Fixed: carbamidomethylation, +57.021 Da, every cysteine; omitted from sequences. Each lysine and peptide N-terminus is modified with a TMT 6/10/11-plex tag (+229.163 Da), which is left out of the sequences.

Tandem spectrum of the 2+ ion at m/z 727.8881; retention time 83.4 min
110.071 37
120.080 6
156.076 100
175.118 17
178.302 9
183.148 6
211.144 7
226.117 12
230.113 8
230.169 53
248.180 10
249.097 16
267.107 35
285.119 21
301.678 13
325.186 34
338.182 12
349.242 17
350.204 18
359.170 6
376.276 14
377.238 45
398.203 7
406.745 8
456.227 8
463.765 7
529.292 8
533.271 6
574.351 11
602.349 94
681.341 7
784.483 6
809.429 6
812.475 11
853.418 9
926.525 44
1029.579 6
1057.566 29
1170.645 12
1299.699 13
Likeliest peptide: FPQPLNMLEH
Match probability: 99%
Formula: C64[13C]4H104N15[15N]O17S | Theoretical neutral mass: 1453.7591 Da | Precursor mass error: +1.8 ppm | Backbone bonds with an ion: 7 of 9 | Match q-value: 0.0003 | Protein: Neutral alpha-glucosidase AB (Ganab, Q8BHN3) | Residues: 446-455 | Peptide ends: one end was not made by the enzyme | Residues the ladder does not order: P2-Q3, P4-L5
Peak assignments: imm(H) at 110.071; imm(F) at 120.080; y1 at 156.076; int PL-CO at 183.148; int PL at 211.144; int PQ at 226.117; intact tag at 230.169; y2-H2O at 267.107; y2 at 285.119; int PLN at 325.186; a1 at 349.242; int LNM at 359.170; b1 at 377.238; y3 at 398.203; int PLNM at 456.227; a3 at 574.351; b3 at 602.349; int PQPLNM at 681.341; a5 at 784.483; b5 at 812.475; y7 at 853.418; b6 at 926.525; b7 at 1057.566; b8 at 1170.645; b9 at 1299.699

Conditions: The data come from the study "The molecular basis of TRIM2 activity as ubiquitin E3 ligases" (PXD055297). Species in the dataset: Homo sapiens and Mus musculus. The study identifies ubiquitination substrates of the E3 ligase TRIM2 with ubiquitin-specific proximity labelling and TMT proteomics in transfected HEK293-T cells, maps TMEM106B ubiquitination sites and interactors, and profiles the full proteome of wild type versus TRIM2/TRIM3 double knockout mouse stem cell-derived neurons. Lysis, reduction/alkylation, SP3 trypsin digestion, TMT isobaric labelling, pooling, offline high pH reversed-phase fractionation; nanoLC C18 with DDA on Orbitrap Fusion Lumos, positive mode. Experimental condition: method: TMT isobaric labelling, high pH reversed-phase fractionation, nanoLC-MS/MS DDA; fraction: fraction 3. The protease used was trypsin. Peptide fragmentation: HCD.